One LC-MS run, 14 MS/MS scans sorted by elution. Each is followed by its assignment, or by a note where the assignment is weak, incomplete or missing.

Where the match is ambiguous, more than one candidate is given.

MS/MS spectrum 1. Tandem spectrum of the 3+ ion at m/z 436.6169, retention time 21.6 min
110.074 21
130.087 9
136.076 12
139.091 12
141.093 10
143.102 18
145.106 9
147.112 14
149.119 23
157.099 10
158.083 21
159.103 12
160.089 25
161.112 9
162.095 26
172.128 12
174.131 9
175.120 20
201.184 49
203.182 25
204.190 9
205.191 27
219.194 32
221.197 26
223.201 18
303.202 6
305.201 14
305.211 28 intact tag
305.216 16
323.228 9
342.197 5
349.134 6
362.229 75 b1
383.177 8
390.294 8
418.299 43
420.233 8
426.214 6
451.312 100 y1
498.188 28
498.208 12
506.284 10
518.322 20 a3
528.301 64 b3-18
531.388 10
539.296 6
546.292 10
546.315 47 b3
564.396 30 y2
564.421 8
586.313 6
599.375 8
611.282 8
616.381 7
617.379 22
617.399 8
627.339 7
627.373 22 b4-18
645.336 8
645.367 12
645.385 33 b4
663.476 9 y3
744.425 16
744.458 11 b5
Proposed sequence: (itraq8)-GPSVVLK(itraq8), 0.65 / none of these, 0.35

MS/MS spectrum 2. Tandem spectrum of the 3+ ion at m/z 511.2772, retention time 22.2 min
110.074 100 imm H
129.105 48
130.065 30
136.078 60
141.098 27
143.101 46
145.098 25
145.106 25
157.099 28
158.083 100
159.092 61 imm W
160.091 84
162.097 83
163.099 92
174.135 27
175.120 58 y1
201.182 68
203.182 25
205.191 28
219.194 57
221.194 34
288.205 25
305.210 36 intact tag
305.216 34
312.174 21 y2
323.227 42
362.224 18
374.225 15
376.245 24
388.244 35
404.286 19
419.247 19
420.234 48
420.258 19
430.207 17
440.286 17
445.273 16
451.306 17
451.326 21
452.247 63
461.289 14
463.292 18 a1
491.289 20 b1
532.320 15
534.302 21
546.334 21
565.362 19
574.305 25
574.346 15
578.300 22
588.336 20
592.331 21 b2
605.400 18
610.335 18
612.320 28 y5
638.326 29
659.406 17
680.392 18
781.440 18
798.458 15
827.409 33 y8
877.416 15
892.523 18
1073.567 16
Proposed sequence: (itraq8)-WTLSGAAQTHR, 0.70 / none of these, 0.30

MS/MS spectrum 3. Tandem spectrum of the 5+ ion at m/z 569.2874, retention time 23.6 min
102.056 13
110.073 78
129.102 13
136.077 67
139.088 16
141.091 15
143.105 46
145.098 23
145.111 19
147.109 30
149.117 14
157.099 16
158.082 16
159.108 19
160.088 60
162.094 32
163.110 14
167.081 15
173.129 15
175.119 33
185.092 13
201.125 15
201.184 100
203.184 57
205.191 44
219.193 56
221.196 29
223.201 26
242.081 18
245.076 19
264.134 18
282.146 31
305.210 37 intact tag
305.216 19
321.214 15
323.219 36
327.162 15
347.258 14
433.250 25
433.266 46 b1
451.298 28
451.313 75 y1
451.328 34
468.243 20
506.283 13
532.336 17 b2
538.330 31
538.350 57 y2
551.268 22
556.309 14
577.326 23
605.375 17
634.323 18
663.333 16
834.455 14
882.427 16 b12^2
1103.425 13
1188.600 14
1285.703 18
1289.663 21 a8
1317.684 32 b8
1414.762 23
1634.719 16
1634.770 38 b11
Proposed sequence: (itraq8)-QVQQERDEMADEVANGSLSK(itraq8), 0.65 / none of these, 0.35

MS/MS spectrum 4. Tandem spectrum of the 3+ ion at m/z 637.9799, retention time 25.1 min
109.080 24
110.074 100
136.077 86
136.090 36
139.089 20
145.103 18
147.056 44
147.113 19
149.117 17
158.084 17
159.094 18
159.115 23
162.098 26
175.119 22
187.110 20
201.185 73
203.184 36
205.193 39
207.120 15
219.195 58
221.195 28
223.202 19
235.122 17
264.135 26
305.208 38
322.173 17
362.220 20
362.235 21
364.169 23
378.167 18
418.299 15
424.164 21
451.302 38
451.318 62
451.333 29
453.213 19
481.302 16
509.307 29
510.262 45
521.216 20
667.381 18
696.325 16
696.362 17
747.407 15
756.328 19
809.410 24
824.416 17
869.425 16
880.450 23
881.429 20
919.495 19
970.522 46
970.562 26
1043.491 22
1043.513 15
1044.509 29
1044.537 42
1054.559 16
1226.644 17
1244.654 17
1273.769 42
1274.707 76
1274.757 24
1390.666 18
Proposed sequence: no peptide assigned

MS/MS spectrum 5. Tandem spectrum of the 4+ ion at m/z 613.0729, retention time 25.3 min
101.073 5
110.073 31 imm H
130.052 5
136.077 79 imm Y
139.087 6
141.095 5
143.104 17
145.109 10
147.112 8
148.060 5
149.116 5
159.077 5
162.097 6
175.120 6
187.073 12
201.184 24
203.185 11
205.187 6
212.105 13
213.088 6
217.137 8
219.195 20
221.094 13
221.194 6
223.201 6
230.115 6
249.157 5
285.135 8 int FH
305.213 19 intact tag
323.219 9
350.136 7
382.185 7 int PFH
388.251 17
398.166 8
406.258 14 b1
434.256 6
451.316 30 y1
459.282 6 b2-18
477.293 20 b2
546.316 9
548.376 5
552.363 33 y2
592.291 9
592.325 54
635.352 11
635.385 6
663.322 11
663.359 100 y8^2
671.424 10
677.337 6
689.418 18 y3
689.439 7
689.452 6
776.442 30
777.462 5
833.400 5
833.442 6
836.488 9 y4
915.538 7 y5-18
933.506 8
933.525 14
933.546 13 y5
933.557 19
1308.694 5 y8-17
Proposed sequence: (itraq8)-TANAIYGEQTYPFHTK(itraq8), 0.90
Bond coverage: 8 of 15

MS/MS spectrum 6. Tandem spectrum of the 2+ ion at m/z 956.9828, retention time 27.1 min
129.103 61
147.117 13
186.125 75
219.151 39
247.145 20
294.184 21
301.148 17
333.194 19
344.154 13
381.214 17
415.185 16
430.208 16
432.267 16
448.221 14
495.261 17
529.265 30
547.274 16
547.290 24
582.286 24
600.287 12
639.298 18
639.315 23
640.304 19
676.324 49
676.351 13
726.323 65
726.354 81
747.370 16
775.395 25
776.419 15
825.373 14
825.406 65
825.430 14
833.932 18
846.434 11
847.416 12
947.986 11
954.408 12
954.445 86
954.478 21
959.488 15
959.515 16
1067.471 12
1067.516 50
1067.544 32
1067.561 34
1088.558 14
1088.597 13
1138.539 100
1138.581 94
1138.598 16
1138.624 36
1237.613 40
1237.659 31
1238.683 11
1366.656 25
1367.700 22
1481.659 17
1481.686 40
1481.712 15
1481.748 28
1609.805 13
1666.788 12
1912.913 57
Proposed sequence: no reliable match

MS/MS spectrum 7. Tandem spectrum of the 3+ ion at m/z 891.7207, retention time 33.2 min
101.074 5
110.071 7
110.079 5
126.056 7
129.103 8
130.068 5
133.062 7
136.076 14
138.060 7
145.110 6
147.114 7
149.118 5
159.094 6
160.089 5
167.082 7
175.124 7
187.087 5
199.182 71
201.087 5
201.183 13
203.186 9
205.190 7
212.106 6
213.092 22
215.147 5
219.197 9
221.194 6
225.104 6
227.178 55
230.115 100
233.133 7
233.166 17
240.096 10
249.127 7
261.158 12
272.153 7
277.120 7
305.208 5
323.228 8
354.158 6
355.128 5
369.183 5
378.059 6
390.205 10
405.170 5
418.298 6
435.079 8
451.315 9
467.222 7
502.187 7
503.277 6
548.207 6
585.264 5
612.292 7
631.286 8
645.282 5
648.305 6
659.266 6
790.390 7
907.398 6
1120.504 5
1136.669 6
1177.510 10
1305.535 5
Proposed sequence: none found

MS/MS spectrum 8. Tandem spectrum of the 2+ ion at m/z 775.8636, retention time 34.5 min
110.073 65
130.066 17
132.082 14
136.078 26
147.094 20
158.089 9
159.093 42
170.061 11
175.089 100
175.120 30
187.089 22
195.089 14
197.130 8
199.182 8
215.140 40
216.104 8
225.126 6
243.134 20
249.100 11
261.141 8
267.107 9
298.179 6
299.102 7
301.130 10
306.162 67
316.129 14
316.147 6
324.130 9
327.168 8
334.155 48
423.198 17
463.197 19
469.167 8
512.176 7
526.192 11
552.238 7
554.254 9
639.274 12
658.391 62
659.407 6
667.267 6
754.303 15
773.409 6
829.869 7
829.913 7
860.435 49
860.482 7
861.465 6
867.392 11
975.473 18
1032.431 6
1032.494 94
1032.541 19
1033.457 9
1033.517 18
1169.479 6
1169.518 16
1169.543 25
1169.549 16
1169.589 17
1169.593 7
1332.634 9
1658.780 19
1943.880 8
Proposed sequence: no confident match

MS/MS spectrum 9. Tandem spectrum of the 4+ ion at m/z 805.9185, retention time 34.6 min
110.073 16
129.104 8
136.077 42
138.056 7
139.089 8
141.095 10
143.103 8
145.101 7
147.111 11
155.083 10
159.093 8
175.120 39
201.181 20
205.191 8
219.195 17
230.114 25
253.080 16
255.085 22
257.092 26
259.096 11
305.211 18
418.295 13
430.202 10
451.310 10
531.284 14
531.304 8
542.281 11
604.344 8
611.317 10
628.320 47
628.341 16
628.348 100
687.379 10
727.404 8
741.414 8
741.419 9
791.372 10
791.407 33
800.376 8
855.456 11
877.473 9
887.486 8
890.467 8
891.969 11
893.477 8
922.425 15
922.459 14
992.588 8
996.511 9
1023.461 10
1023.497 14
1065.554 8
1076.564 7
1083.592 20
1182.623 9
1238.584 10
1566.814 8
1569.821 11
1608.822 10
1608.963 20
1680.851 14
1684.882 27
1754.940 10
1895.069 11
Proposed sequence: not identified

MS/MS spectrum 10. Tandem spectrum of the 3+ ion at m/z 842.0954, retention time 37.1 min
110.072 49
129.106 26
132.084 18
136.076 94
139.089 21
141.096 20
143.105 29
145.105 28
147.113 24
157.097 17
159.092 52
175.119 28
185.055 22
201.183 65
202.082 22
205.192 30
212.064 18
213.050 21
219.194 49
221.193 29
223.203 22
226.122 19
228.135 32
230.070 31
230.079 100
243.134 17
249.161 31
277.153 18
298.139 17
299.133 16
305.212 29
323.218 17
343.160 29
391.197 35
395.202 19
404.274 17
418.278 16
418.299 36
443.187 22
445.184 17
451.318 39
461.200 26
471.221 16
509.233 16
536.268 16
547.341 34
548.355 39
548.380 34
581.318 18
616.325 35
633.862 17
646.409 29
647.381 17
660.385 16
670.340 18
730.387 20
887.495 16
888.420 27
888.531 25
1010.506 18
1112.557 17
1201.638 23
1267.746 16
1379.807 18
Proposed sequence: none found

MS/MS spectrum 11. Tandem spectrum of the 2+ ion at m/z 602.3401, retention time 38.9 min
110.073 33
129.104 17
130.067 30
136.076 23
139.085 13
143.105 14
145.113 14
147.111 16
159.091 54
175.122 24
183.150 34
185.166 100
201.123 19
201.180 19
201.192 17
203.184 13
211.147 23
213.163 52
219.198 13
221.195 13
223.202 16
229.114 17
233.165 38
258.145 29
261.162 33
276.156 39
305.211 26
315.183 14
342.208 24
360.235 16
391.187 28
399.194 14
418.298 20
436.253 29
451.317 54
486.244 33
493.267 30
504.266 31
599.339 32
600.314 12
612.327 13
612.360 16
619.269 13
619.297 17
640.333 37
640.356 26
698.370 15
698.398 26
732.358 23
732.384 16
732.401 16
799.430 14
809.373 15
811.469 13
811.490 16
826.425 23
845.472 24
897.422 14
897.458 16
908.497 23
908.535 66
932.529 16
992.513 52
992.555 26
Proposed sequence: unknown
Several fragments fit a peptide of similar m/z: (itraq8)-MGFWAPLVLSHSR (3+, m/z 602.33): y4 486.244; y6 698.398; b4 826.425; b5 897.458; y8 908.535

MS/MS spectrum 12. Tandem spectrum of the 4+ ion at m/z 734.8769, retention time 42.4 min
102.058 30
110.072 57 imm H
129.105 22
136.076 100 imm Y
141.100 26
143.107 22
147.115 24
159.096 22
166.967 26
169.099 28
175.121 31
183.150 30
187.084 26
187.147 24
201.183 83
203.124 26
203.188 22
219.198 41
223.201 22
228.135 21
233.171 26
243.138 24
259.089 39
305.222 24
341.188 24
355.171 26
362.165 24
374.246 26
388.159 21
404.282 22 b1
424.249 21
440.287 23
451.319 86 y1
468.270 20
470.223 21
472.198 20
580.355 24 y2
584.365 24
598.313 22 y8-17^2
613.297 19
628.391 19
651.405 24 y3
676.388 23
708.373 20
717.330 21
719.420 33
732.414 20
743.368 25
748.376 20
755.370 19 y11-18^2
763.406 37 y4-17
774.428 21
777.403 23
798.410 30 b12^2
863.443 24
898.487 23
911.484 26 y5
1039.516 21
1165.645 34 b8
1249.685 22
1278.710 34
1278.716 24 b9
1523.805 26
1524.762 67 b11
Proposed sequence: (itraq8)-VSHLYGFGLMDAEAMVMEAEK(itraq8), 0.80 / none of these, 0.20

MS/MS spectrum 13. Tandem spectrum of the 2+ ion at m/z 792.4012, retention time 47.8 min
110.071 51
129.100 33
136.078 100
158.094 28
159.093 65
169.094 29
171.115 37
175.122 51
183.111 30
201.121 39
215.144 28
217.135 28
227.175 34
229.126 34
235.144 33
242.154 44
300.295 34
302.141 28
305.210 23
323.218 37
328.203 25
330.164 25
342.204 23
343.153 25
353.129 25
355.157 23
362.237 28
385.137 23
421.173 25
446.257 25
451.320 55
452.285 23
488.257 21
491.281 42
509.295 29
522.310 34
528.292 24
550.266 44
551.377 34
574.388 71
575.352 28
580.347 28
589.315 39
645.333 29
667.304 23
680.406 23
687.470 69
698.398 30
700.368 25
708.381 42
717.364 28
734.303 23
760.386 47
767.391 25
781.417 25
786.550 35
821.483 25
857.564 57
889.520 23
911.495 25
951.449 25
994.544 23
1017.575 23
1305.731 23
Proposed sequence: not identified

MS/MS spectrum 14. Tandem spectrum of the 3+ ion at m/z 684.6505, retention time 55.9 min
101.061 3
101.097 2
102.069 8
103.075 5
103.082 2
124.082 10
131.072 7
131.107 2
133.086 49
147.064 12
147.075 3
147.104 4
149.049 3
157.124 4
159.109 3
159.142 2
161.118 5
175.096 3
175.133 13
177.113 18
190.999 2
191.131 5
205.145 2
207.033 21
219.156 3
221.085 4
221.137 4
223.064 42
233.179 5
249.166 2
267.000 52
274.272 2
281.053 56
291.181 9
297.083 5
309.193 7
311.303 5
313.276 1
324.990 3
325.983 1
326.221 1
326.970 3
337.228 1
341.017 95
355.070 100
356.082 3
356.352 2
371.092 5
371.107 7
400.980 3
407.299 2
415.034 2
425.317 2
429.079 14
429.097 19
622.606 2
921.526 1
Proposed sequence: unidentified

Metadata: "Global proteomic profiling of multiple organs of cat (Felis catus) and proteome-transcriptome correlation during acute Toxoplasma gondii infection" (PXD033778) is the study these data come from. Species sampled: Felis catus. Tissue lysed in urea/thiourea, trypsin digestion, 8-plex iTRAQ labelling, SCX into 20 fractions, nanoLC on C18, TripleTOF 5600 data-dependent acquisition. Conditions of this sample: time: 7 days post-infection. For digestion, trypsin was used. Spectrometer: TripleTOF 5600.